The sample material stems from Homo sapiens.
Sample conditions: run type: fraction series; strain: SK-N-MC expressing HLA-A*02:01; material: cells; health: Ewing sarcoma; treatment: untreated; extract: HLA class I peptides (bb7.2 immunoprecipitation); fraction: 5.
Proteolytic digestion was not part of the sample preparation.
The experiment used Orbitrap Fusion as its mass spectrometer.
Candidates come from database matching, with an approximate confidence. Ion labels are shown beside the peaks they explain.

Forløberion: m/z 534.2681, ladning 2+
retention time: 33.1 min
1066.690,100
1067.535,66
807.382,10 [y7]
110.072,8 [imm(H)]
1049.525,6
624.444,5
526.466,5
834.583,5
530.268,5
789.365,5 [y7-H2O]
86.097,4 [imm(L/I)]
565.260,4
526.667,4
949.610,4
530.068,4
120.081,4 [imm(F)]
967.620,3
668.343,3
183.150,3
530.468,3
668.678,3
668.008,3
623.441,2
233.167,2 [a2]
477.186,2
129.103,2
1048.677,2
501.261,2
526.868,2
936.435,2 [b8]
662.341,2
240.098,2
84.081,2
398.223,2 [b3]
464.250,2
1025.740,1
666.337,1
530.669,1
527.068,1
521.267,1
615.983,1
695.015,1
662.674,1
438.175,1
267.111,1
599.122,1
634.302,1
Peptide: FIHEGNHTL
P(correct): 55%
Lower-ranked matches: none of these - 45%
Neutral mass: 1066.522 Da